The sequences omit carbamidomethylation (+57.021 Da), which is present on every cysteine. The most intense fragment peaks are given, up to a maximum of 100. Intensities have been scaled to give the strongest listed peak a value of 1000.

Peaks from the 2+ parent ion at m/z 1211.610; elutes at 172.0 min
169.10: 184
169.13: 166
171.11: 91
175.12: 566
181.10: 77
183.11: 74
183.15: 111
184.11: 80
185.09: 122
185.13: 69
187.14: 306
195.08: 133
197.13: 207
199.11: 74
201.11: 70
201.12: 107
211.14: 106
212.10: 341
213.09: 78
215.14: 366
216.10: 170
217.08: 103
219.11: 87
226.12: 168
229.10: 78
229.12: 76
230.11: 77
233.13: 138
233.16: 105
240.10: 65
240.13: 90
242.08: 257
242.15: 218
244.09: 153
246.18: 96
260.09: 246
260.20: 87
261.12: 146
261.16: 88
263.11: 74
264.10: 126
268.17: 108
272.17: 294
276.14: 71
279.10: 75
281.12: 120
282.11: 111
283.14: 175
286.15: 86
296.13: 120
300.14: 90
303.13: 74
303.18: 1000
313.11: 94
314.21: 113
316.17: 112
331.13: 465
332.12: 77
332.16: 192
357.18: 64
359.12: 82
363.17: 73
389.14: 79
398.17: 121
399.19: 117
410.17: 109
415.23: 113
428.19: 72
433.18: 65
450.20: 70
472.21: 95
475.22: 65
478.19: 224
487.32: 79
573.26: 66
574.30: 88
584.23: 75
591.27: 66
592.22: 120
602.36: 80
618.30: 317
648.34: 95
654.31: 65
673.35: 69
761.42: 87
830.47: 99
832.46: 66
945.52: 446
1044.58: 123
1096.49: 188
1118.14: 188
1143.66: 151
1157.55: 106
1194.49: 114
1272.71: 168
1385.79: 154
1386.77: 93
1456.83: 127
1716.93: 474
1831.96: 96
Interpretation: NPSEYDPYALEVVPFAVIDQR
Match confidence: 99%
PTMs: none
Matched intensity: 33%
Bonds covered: 11 of 20
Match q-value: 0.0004
Protein's organism: Chlamydomonas reinhardtii
Matched peaks: y2 = 303.18, y1 = 175.12, y15 = 1716.93, y8 = 945.52, b2 = 212.10, PYA internal = 332.16, y11 = 1272.71, y12 = 1385.79, y10 = 1143.66, b2-NH3 = 195.08, y13 = 1456.83, y9 = 1044.58, b3-H2O = 281.12, VPFA internal = 415.23, PFA internal = 316.17, b3-NH3 = 282.11, b4-H2O = 410.17, y16 = 1831.96, y2-NH3 = 286.15, a2 = 184.11, PYALEV internal = 673.35, IDQ internal = 357.18
Probably mixed in: DSGAFILGGTDDIQTVLDDQIVK (2+), giving y2 = 246.18, b3 = 260.09, b4 = 331.13, b5 = 478.19, y4 = 487.32, y7 = 830.47

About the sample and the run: Organism of origin: Chlamydomonas reinhardtii. The proteins had been digested by trypsin. The instrument in this experiment was Q Exactive HF; ions were fragmented by HCD.